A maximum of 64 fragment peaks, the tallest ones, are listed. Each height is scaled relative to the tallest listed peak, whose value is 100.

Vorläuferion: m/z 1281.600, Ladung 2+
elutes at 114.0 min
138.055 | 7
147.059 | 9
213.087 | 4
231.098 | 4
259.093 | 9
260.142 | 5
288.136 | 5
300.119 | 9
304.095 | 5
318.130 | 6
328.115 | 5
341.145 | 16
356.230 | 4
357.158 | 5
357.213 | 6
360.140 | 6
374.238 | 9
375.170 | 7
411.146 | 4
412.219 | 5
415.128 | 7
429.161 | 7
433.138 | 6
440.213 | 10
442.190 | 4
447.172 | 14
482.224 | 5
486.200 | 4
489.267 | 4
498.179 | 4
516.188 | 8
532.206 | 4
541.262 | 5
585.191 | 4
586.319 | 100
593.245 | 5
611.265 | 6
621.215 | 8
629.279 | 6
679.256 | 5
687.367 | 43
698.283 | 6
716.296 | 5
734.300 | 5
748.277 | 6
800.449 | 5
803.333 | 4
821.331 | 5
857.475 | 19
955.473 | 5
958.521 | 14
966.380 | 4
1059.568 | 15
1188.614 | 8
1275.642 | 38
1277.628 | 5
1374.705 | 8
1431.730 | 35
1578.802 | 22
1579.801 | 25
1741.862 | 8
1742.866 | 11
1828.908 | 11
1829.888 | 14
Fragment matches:
- 213.087: int(PD)
- 231.098: int(TE)
- 259.093: int(EE)
- 260.142: int(C[Propionamide]L-CO)
- 288.136: int(C[Propionamide]L)
- 300.119: b3-H2O
- 304.095: int(EC[Propionamide])
- 318.130: b3
- 341.145: int(PDQ)
- 356.230: y3-H2O
- 357.158: int(C[Propionamide]LS-H2O)
- 357.213: y3-NH3
- 360.140: int(TEE)
- 374.238: y3
- 375.170: int(C[Propionamide]LS)
- 415.128: int(EEC[Propionamide]-H2O)
- 429.161: b4-H2O
- 433.138: int(EEC[Propionamide])
- 440.213: int(PDQV)
- 442.190: int(TPDQ)
- 447.172: b4
- 489.267: y4
- 586.319: y5
- 621.215: b5
- 687.367: y6
- 716.296: b6-H2O
- 734.300: b6
- 800.449: y7
- 821.331: b7
- 857.475: y8
- 958.521: y9
- 966.380: b8-H2O
- 1059.568: y10
- 1188.614: y11
- 1275.642: y12
- 1374.705: y13
- 1431.730: y14
- 1578.802: y15
- 1579.801: y15 isotope
- 1741.862: y16
- 1742.866: y16 isotope
- 1828.908: y17
Proposed sequence: STEEC[Propionamide]LSYFGVSETTGLTPDQVK (prob. 0.90)
Monoisotopic mass: 2561.1843 Da
Backbone bonds with an ion: 18 of 22
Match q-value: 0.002
Source protein: Sarcoplasmic/endoplasmic reticulum calcium ATPase 1 (Atp2a1, Q8R429)
Protein positions: 8-30
Organism: Mus musculus
Precursor neutral mass: 2561.185 Da

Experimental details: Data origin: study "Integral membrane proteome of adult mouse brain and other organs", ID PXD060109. Sampled organism(s): Mus musculus. Conditions of this sample: genotype: wild type; material: skeletal muscle; extract: integral membrane fraction (carbonate-extracted); time: adult. Peptides were generated by digestion with trypsin.